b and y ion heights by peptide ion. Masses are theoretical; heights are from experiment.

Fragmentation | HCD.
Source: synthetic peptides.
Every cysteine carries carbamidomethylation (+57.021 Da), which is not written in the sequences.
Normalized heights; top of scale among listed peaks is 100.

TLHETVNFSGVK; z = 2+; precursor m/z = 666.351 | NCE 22
147.113 2 y1
215.139 2 b2
303.203 1 y3
352.198 12 b3
390.235 1 y4
481.241 6 b4
537.303 1 y5
559.285 100 y10++
582.288 2 b5
593.299 1 b11++
615.828 3 y11++
651.346 3 y6
681.357 2 b6
750.414 3 y7
795.400 1 b7
851.462 10 y8
942.468 2 b8
980.505 15 y9
1029.500 1 b9
1086.521 1 b10
1117.564 6 y10
1185.590 2 b11

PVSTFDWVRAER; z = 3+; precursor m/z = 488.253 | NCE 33
175.119 20 y1
197.128 18 b2
408.727 28 y6++
466.241 4 y7++
539.775 7 y8++
590.299 13 y9++
630.368 2 y5
633.815 100 y10++
683.349 42 y11++

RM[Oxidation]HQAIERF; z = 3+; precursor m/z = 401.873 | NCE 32
166.086 12 y1
221.105 14 b3++
285.134 36 b4++
320.653 12 b5++
322.187 33 y2
441.203 76 b3
451.230 64 y3
564.314 98 y4
635.351 100 y5
763.410 28 y6

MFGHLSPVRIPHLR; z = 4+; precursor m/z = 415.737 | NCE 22
175.119 1 y1
237.102 1 b4++
261.661 1 y4++
279.116 2 b2
288.203 1 y2
293.644 1 b5++
329.879 3 y8+++
336.138 1 b3
337.160 2 b6++
358.889 1 y9+++
396.254 1 y6++
396.584 1 y10+++
425.262 1 y3
442.270 14 y11+++
445.788 1 y7++
458.248 1 b12+++
461.277 29 y12+++
473.197 2 b4
494.314 25 y8++
510.300 100 y13+++
522.315 1 y4
537.830 14 y9++
586.281 1 b5
594.372 10 y10++
635.399 1 y5
662.902 1 y11++
673.313 1 b6
691.412 1 y12++

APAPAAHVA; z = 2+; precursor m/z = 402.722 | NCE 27
169.097 75 b2
189.123 5 y2
240.134 29 b3
283.158 43 y6++
308.664 9 b7++
318.677 7 y7++
326.182 10 y3
358.198 5 b8++
367.203 59 y8++
397.219 7 y4
408.224 3 b5
468.257 9 y5
565.309 100 y6
616.320 10 b7
636.346 45 y7
733.399 8 y8

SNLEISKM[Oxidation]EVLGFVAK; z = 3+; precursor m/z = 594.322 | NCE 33
147.113 18 y1
159.113 1 y3++
202.082 100 b2
218.150 30 y2
261.158 1 y5++
315.166 18 b3
317.218 12 y3
317.700 1 y6++
386.714 1 b7++
431.755 2 y8++
444.209 10 b4
460.231 1 b8++
464.287 6 y4
505.273 2 y9++
521.308 36 y5
524.753 1 b9++
557.293 3 b5
569.320 11 y10++
612.836 28 y11++
634.392 46 y6
644.325 2 b6
669.378 25 y12++
733.461 12 y7
733.900 21 y13++
772.420 3 b7
782.408 2 b14++
790.442 16 y14++
847.463 7 y15++
862.503 14 y8
919.455 1 b8
1009.539 11 y9
1048.498 6 b9
1137.634 1 y10
1147.566 1 b10
1224.666 2 y11

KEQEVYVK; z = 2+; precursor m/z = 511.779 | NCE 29
147.113 100 y1
246.181 31 y2
258.145 10 b2
409.245 7 y3
614.314 13 b5
765.414 12 y6
777.378 61 b6
876.446 43 b7
894.457 47 y7

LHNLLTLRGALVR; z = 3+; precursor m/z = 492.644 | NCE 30
175.119 5 y1
251.150 25 b2
274.187 1 y2
336.219 1 y6++
365.193 4 b3
387.271 1 y3
392.761 1 y7++
443.285 3 y8++
478.277 1 b4
481.301 8 b8++
499.827 7 y9++
515.330 2 y5
545.330 1 b10++
556.369 16 y10++
601.872 1 b11++
613.391 100 y11++
681.920 7 y12++
692.409 1 b6

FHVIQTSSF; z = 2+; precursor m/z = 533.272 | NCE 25
166.086 92 y1
253.118 100 y2
285.135 20 b2
313.176 5 b5++
340.150 10 y3
363.700 7 b6++
384.203 32 b3
407.216 3 b7++
441.198 8 y4
450.732 3 b8++
497.287 23 b4
569.257 6 y5
625.346 38 b5
726.393 35 b6
781.409 2 y7
813.425 32 b7
900.457 31 b8
918.468 1 y8